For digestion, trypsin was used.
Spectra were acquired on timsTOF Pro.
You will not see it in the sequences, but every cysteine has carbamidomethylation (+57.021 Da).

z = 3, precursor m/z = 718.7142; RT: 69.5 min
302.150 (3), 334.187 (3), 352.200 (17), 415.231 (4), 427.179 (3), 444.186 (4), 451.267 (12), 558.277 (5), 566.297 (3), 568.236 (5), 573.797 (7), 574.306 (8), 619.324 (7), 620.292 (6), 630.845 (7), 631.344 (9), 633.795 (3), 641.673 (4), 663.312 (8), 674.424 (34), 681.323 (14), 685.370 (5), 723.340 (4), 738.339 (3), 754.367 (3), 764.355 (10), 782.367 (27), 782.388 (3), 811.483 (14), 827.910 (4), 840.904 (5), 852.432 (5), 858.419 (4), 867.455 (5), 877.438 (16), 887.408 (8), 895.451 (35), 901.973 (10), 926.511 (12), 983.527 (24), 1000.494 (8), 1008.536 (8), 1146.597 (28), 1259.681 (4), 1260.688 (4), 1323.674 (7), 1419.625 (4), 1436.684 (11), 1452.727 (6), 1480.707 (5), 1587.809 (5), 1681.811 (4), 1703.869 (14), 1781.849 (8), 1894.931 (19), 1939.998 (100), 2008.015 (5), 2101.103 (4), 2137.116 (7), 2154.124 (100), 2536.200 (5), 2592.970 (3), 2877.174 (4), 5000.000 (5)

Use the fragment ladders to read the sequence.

Charge 3+ and m/z 718.7142 put the neutral mass of the precursor at 2153.121 Da.

The y-ion series, read from the C-terminus, with a start of 19.018 (water plus a proton):
y? 674.424: +655.406 = unidentified residues
y? 811.483: +137.059 = H
y? 926.511: +115.028 = D
y? 983.527: +57.016 = G
y? 1146.597: +163.070 = Y
y? 1259.681: +113.084 = L/I
y? 1703.869: +444.188 = unidentified residues
y? 1939.998: +236.129 = a gap that fits H + V (order open)
Taking the last y ion from MH+ leaves 214.13 = a gap that fits L/I + T (order open)

b ions read from the N-terminal end; the starting point is a proton (1.007):
b? 352.200: +351.193 = unidentified residues
b? 451.267: +99.067 = V
b? 566.297: +115.030 = D
b? 681.323: +115.026 = D
b? 782.367: +101.044 = T
b? 895.451: +113.084 = L/I
b? 1008.536: +113.085 = L/I
b? 1480.707: +472.171 = unidentified residues
b? 1781.849: +301.142 = unidentified residues
b? 1894.931: +113.082 = L/I
b? 2008.015: +113.084 = L/I
Remainder from the last b ion to MH+ minus water: 128.10 = K

The complement of y 1939.998 lies 137.06 from b 352.200: H

That gives <gap 214.13>HVDDTLLYGDH<gap 301.142>LLK; these steps do not settle the rest. Read L as L or I.

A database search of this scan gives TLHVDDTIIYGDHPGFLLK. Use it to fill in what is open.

TL accounts for the 214.13 gap (calc. 214.132).
PGF accounts for the 301.142 gap (calc. 301.143).
Total: 2153.116 Da calculated, 2153.121 Da from the precursor.

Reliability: confident, 99%
Ions assigned: int PGF 302.15, b3-H2O 334.19, b3 352.20, int PGFL 415.23, b4 451.27, b5 566.30, y10 2+ 573.80, b6-H2O 663.31, y6 674.42, b6 681.32, b7-H2O 764.36, b7 782.37, y7 811.48, y15 2+ 852.43, a8 867.46, b8-H2O 877.44, b8 895.45, y16 2+ 901.97, y8 926.51, y9 983.53, b9 1008.54, y10 1146.60, y11 1259.68, y11 isotope 1260.69, b13 1480.71, y15 1703.87, b16 1781.85, b17 1894.93, y17 1940.00, b18 2008.02, prec 2154.12